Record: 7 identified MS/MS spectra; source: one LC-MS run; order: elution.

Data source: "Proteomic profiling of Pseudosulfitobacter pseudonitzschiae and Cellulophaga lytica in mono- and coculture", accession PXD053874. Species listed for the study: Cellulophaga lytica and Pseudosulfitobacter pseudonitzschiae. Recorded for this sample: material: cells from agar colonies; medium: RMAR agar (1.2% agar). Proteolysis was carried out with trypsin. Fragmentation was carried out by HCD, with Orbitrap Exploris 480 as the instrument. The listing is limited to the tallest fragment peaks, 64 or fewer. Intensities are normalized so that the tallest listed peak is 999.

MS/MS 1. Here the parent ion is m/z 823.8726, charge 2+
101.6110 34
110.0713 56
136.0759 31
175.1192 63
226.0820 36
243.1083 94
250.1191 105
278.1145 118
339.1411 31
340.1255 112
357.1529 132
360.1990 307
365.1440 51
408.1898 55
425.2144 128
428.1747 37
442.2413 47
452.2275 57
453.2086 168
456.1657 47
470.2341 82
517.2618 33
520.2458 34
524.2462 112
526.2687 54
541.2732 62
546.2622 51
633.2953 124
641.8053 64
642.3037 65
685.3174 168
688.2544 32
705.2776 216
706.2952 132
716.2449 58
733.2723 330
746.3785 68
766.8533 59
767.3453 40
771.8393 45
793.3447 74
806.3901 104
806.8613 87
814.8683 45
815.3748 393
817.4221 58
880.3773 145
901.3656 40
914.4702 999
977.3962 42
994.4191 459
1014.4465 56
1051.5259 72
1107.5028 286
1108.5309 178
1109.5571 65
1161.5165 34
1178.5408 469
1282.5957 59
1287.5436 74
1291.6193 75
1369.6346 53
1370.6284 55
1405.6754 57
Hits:
  NYSC[+71.0371]GHPALSADGQR [very likely]
Protein match: OmpA/MotB domain protein (Celly_3258, F0RF59)
Measured neutral mass: 1645.731 Da
Identified fragments: y1 at 175.1192 | y3 at 360.1990 | y5 at 546.2622 | y6 at 633.2953 | y7 at 746.3785 | y8 at 817.4221 | y9 at 914.4702 | y10 at 1051.5259 | y10++ at 526.2687 | y12 at 1282.5957 | y12++ at 641.8053 | y13 at 1369.6346 | y13++ at 685.3174 | y14++ at 766.8533 | b2 at 278.1145 | b3 at 365.1440 | b6 at 733.2723 | b8 at 901.3656 | b9 at 1014.4465 | b12 at 1287.5436 | y10-H2O++ at 517.2618 | b6-NH3 at 716.2449 | a2 at 250.1191 | a6 at 705.2776 | p-H2O++ at 814.8683 | int SC[+71.0371]GH at 456.1657 | imm. H at 110.0713 | imm. Y at 136.0759 | y12++ M+1 at 642.3037 | y13 M+1 at 1370.6284

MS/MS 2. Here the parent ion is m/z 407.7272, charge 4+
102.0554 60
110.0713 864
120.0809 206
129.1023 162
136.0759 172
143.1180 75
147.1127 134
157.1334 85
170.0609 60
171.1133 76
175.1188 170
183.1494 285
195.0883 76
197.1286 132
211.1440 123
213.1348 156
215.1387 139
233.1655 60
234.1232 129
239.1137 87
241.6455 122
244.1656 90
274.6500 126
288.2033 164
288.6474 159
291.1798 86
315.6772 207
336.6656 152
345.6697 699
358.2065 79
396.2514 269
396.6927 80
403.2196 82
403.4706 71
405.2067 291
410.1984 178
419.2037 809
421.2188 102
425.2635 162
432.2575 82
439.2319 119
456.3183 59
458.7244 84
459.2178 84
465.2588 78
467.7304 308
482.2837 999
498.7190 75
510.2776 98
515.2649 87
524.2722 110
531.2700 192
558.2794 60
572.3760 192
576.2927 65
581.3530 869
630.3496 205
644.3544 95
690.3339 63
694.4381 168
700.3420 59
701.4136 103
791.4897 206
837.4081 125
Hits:
  HTISHNFPIVGHIR [near certain]
Modified residues: none
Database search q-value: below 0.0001
Protein match: Glutamate synthase (NADPH) (Celly_2768, F0RB08)
Measured neutral mass: 1626.880 Da
Identified fragments: y1 at 175.1188 | y2 at 288.2033 | y3 at 425.2635 | y3++ at 213.1348 | y4 at 482.2837 | y4++ at 241.6455 | y5 at 581.3530 | y5++ at 291.1798 | y6 at 694.4381 | y7 at 791.4897 | y7++ at 396.2514 | b2 at 239.1137 | b4 at 439.2319 | b5 at 576.2927 | b5++ at 288.6474 | b6 at 690.3339 | b6++ at 345.6697 | b7 at 837.4081 | b7++ at 419.2037 | b8++ at 467.7304 | b9++ at 524.2722 | y4-NH3 at 465.2588 | b4-H2O at 421.2188 | b5-H2O at 558.2794 | b6-H2O++ at 336.6656 | b7-H2O++ at 410.1984 | b8-H2O++ at 458.7244 | b8-NH3++ at 459.2178 | b9-H2O++ at 515.2649 | p-H2O++++ at 403.2196 | p-NH3++++ at 403.4706 | int PI-CO at 183.1494 | int GH at 195.0883 | int TI-H2O at 197.1286 | int PI at 211.1440 | int TI at 215.1387 | imm. H at 110.0713 | imm. F at 120.0809

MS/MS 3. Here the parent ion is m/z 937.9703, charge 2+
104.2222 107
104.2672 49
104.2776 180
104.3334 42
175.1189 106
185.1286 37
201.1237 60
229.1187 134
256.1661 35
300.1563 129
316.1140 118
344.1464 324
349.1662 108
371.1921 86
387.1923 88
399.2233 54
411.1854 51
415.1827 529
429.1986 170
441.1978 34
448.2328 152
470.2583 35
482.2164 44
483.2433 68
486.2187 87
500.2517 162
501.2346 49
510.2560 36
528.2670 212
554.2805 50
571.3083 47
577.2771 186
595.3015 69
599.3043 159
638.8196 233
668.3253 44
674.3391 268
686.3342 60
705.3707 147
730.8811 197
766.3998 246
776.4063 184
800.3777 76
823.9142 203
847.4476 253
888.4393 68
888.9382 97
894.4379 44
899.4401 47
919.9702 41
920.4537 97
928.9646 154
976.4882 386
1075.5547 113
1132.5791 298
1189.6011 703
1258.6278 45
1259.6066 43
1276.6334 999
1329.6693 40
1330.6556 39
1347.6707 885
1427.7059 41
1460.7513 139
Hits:
  VEDALASGGVEAAKEVC[+71.0371]R [very likely]
Protein match: MotA/TolQ/ExbB proton channel (Celly_1826, F0RC15)
Measured neutral mass: 1873.926 Da
Identified fragments: y1 at 175.1189 | y2 at 349.1662 | y3 at 448.2328 | y4 at 577.2771 | y5 at 705.3707 | y6 at 776.4063 | y7 at 847.4476 | y8 at 976.4882 | y9 at 1075.5547 | y10 at 1132.5791 | y11 at 1189.6011 | y11++ at 595.3015 | y12 at 1276.6334 | y12++ at 638.8196 | y13 at 1347.6707 | y13++ at 674.3391 | y14 at 1460.7513 | y14++ at 730.8811 | y15++ at 766.3998 | y16++ at 823.9142 | y17++ at 888.4393 | b2 at 229.1187 | b3 at 344.1464 | b4 at 415.1827 | b5 at 528.2670 | b6 at 599.3043 | b7 at 686.3342 | b9 at 800.3777 | b10 at 899.4401 | b15 at 1427.7059 | y12-H2O at 1258.6278 | y12-NH3 at 1259.6066 | y13-H2O at 1329.6693 | y13-NH3 at 1330.6556 | b5-H2O at 510.2560 | b7-H2O at 668.3253 | a2 at 201.1237 | a6 at 571.3083 | p-H2O++ at 928.9646 | int AL at 185.1286 | int ALA at 256.1661 | int DAL at 300.1563 | int EDA at 316.1140 | int DALA at 371.1921 | int EDAL at 429.1986 | y17++ M+1 at 888.9382

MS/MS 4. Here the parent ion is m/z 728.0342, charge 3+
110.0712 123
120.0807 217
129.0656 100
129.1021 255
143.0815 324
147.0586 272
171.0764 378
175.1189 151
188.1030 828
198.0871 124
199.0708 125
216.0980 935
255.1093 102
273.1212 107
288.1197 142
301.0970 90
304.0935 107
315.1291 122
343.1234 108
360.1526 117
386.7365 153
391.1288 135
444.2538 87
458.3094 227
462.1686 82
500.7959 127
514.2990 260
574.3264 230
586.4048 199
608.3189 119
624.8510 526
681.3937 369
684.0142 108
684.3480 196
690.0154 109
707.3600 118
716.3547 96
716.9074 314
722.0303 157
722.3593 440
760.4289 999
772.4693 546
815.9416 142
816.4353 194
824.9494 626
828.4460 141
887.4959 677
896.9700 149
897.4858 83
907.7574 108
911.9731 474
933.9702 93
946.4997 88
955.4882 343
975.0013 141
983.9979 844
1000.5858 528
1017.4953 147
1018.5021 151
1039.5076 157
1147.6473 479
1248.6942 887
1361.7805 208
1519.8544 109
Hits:
  NTGSC[+71.0371]ESAITFLDGEKGILR [very likely]
Protein match: Citrate synthase (Celly_2176, F0RF22)
Measured neutral mass: 2181.081 Da
Identified fragments: y1 at 175.1189 | y4 at 458.3094 | y5 at 586.4048 | y7 at 772.4693 | y7++ at 386.7365 | y8 at 887.4959 | y8++ at 444.2538 | y9 at 1000.5858 | y9++ at 500.7959 | y10 at 1147.6473 | y10++ at 574.3264 | y11 at 1248.6942 | y11++ at 624.8510 | y12 at 1361.7805 | y12++ at 681.3937 | y13++ at 716.9074 | y14 at 1519.8544 | y14++ at 760.4289 | y15++ at 824.9494 | y16++ at 911.9731 | y17++ at 955.4882 | y18++ at 983.9979 | y19+++ at 690.0154 | b2 at 216.0980 | b3 at 273.1212 | b4 at 360.1526 | y15-H2O++ at 815.9416 | y15-NH3++ at 816.4353 | y18-H2O++ at 975.0013 | b2-H2O at 198.0871 | b2-NH3 at 199.0708 | b3-H2O at 255.1093 | b4-NH3 at 343.1234 | a2 at 188.1030 | p-H2O+++ at 722.0303 | p-NH3+++ at 722.3593 | int ESA at 288.1197 | int SC[+71.0371]E at 391.1288 | int C[+71.0371]ESA at 462.1686 | imm. F at 120.0807

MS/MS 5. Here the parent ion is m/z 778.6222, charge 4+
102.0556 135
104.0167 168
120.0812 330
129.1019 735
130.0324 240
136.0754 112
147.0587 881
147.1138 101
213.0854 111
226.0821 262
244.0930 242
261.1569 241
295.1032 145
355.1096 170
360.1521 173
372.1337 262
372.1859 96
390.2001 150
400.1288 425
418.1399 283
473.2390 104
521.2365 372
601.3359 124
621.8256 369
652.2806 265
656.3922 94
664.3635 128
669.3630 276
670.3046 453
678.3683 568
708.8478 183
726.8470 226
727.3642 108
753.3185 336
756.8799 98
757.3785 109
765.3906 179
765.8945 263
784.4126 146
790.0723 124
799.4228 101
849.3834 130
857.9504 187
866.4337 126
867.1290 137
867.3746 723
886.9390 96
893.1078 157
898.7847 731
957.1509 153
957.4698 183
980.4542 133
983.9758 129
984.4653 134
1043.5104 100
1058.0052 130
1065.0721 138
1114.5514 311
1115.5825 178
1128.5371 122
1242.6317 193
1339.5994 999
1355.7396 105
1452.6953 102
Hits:
  ENC[+71.0371]PNDERLELFKLPDFINTMMENK [very likely]
Protein match: 3-hydroxyacyl-CoA dehydrogenase NAD-binding protein (Celly_2545, F0RIL8)
Measured neutral mass: 3110.460 Da
Identified fragments: y1 at 147.1138 | y2 at 261.1569 | y3 at 390.2001 | y4 at 521.2365 | y5 at 652.2806 | y6 at 753.3185 | y7 at 867.3746 | y8 at 980.4542 | y11 at 1339.5994 | y11++ at 670.3046 | y12 at 1452.6953 | y12++ at 726.8470 | y19+++ at 790.0723 | y21+++ at 866.4337 | y22+++ at 898.7847 | b2 at 244.0930 | b3 at 418.1399 | b14++ at 886.9390 | y1-H2O at 129.1019 | y3-H2O at 372.1859 | b2-H2O at 226.0821 | b3-H2O at 400.1288 | b16-H2O++ at 983.9758 | b16-NH3++ at 984.4653 | b17-NH3++ at 1058.0052 | b18-NH3++ at 1114.5514 | a1 at 102.0556 | int PD at 213.0854 | int LPDF at 473.2390 | imm. F at 120.0812

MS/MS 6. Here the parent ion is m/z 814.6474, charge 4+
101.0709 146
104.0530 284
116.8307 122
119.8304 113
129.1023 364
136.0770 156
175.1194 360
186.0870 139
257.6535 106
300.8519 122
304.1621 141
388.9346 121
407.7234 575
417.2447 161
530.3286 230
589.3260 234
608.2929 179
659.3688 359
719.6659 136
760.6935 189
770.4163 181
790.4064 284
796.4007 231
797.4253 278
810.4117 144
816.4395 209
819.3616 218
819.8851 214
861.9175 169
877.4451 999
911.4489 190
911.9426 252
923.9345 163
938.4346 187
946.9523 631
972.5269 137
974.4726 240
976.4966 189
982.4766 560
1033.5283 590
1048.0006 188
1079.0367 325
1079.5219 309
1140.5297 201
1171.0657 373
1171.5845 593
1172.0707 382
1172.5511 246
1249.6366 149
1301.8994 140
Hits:
  MFNDDQKNRLFNNIAAAMQGVSMEIIER [very likely]
Modified residues: none
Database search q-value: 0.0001
Protein match: catalase (Celly_3031, F0RDA6)
Measured neutral mass: 3254.560 Da
Identified fragments: y1 at 175.1194 | y2 at 304.1621 | y3 at 417.2447 | y4 at 530.3286 | y5 at 659.3688 | y6 at 790.4064 | y7 at 877.4451 | y8 at 976.4966 | y9 at 1033.5283 | b15++ at 911.4489 | b16++ at 946.9523 | b17++ at 982.4766 | b18++ at 1048.0006 | b20++ at 1140.5297 | b20+++ at 760.6935 | b16-NH3++ at 938.4346 | int QG at 186.0870 | imm. Q at 101.0709 | imm. M at 104.0530 | b15++ M+1 at 911.9426

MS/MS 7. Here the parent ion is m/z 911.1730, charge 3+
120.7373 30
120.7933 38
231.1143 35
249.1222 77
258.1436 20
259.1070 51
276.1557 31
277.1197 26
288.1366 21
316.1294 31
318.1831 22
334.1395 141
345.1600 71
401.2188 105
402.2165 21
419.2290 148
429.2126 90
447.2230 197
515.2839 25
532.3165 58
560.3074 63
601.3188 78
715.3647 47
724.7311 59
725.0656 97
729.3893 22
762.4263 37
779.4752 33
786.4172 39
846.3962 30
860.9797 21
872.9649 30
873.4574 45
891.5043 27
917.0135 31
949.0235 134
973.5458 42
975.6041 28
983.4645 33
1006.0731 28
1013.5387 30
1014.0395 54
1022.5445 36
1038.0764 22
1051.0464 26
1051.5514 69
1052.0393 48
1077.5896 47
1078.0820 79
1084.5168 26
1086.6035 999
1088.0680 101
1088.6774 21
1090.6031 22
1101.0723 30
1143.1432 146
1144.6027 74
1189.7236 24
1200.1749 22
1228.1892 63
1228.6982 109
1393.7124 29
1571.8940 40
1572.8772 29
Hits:
  EFGLIPEIIGRLPVLTHMNPLDEK [near certain]
Modified residues: none
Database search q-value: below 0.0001
Protein match: ATP-dependent Clp protease ATP-binding subunit ClpX (clpX, F0RD58)
Measured neutral mass: 2730.497 Da
Identified fragments: y2 at 276.1557 | y5 at 601.3188 | y6 at 715.3647 | y7 at 846.3962 | y8 at 983.4645 | y9 at 1084.5168 | y12 at 1393.7124 | y16++ at 917.0135 | y17++ at 973.5458 | y18++ at 1038.0764 | y19++ at 1086.6035 | y20++ at 1143.1432 | y22++ at 1228.1892 | b2 at 277.1197 | b3 at 334.1395 | b4 at 447.2230 | b5 at 560.3074 | b7 at 786.4172 | y2-H2O at 258.1436 | y19-H2O++ at 1077.5896 | y19-NH3++ at 1078.0820 | b2-H2O at 259.1070 | b3-H2O at 316.1294 | b4-H2O at 429.2126 | a2 at 249.1222 | a4 at 419.2290 | a5 at 532.3165 | int FGL at 318.1831 | y22++ M+1 at 1228.6982